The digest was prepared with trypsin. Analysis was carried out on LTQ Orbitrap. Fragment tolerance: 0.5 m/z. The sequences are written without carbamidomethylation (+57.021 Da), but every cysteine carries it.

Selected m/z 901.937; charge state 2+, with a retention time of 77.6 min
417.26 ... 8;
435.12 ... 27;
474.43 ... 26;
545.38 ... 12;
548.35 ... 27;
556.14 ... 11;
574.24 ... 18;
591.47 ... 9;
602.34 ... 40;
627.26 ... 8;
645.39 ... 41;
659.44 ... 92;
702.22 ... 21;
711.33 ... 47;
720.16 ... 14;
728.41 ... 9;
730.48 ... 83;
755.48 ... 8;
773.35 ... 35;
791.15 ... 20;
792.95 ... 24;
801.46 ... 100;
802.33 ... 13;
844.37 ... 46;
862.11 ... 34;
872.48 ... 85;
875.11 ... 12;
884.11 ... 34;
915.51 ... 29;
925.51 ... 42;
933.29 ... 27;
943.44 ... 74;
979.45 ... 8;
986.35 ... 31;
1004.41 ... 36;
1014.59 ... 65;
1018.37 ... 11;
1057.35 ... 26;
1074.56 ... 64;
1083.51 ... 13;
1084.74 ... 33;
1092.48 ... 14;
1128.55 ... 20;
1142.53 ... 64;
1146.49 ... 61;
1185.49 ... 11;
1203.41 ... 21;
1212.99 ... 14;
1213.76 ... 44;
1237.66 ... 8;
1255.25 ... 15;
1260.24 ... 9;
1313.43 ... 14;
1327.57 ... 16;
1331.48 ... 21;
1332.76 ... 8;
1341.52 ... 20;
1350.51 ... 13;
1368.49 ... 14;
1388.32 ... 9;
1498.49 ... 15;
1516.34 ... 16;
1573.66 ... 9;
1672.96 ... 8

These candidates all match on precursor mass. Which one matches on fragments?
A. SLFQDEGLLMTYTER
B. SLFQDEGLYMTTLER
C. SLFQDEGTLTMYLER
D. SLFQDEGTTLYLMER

The answer is D, SLFQDEGTTLYLMER. For the b and y ions, the match counts are 7 for A, 8 for B, 11 for C and 15 for D.

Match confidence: near certain, 99%
Explained peaks:
417.26,y3-H2O+
435.12,y3+
548.35,y4+
574.24,b5-NH3+
591.47,b5+
702.22,b6-H2O+
711.33,y5+
720.16,b6+
728.41,y12++
925.51,y7+
979.45,b9+
1074.56,b10-H2O+
1083.51,y9+
1092.48,b10+
1237.66,b11-H2O+
1327.57,y11+
1368.49,b12+